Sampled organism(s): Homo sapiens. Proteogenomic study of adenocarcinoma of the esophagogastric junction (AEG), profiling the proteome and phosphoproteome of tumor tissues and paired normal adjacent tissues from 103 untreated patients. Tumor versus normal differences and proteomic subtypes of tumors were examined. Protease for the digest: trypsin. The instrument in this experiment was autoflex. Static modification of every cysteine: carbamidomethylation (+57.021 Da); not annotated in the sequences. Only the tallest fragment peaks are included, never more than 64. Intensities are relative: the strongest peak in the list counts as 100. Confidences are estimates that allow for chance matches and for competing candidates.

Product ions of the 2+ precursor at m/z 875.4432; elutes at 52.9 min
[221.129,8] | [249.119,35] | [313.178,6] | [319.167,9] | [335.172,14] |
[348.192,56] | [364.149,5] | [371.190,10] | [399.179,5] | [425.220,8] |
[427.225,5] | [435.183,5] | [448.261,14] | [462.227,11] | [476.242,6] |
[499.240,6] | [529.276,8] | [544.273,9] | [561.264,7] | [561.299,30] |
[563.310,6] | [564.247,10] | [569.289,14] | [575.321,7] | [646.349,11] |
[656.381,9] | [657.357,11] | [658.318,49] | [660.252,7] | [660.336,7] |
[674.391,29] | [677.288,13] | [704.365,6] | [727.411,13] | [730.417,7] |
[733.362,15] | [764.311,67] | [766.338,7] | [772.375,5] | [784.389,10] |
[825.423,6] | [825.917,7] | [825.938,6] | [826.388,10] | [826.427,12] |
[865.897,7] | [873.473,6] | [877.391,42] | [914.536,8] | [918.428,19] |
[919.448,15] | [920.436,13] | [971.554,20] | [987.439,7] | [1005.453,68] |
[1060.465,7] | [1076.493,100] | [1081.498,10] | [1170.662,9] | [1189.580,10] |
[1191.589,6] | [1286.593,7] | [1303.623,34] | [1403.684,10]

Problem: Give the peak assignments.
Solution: 1076.493 y10; 1005.453 y9; 764.311 y7; 348.192 b3; 877.391 y8; 249.119 b2; 1303.623 y12; 561.299 b5; 674.391 b6; 677.288 y6; 727.411 b7-H2O; 657.357 b6-NH3; 1189.580 y11; 319.167 y3; 544.273 b5-NH3; 656.381 b6-H2O; 221.129 a2; 1286.593 y12-NH3; 987.439 y9-H2O; 660.252 y6-NH3; 873.473 b8; 427.225 internal NIAQ

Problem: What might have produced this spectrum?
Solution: TFVVNIAQLSQDDSGR
Assignment confidence: very high
Next best: none in contention

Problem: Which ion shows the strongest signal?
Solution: m/z 1076.493 corresponds to y10, i.e. the last 10 residues (AQLSQDDSGR), charge 1+.

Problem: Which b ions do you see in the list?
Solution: b2, b3, b5, b6 and b8.